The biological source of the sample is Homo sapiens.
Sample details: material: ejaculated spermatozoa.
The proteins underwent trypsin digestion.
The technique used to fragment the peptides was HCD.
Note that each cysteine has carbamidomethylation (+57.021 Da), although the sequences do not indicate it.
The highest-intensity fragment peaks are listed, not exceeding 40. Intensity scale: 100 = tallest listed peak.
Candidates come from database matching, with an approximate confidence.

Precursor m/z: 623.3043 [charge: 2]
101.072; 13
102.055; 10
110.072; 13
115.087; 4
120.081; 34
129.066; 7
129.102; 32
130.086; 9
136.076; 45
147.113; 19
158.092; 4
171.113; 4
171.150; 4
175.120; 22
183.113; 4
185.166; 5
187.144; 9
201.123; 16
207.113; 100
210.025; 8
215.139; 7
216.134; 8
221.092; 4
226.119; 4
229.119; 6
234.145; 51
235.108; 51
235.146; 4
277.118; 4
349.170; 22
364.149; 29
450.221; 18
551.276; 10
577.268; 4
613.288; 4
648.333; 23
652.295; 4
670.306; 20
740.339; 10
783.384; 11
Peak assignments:
y1: 147.113
y2: 234.145
y3: 349.170
y4: 450.221
y5: 613.288
y6: 670.306
y7: 783.384
b2: 235.108
b3: 364.149
y1-18: 129.102
y1-17: 130.086
y2-18: 216.134
y6-18: 652.295
a2: 207.113
int(LG): 171.113
int(EV-28): 201.123
int(GY): 221.092
int(EV): 229.119
int(FE): 277.118
imm E: 102.055
imm F: 120.081
imm Y: 136.076
Peptide candidates:
- SFEVLGYTN[Deamidated]SK 99%
PTMs: deamidation on N9; Formula: C56H84N12O20; Mass error: +1.3 ppm; Intensity explained: 76%; Cleavages seen: 9 of 10; Protein: Cilia- and flagella-associated protein 251 (CFAP251, Q8TBY9); Position in protein: 1051-1061; Protein's organism: Homo sapiens